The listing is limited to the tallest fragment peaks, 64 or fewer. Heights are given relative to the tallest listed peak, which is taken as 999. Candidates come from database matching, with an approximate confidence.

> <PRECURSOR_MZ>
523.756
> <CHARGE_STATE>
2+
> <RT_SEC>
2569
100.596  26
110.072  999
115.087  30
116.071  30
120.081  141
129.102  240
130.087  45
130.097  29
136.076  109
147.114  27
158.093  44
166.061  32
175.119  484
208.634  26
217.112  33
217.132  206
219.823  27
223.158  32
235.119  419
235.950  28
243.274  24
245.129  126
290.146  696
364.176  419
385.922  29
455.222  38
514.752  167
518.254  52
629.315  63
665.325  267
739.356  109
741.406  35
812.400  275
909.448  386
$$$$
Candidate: HPFFLDDR (0.99)
PTMs: none
Monoisotopic mass: 1045.4981 Da
Intensity explained: 85%
Backbone bonds with an ion: 6 of 7
From protein: Acid ceramidase (ASAH1, Q13510)
Position in protein: 326-333
Species: Homo sapiens
Order not shown by the fragments: L5-D6
Fragment ions: y1 +R at 175.119; y2 +D at 290.146; y4 +LD at 518.254; y5 +F at 665.325; y6 +F at 812.400; y7 +P at 909.448; y7^2 at 455.222; b2 +HP at 235.119; y1-NH3 at 158.093; b3-H2O at 364.176; b6-H2O at 739.356; precursor-H2O^2 at 514.752; internal-PF-CO at 217.132; internal-PF at 245.129; imm. H at 110.072; imm. F at 120.081

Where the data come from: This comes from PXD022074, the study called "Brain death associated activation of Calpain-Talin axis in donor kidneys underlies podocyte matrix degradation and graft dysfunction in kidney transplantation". The material is from Homo sapiens. Conditions of this sample: run type: fraction series; material: kidney cortex biopsy, pooled; fraction: gel slice 16. The enzyme used for digestion was trypsin. Data were collected on Q Exactive HF.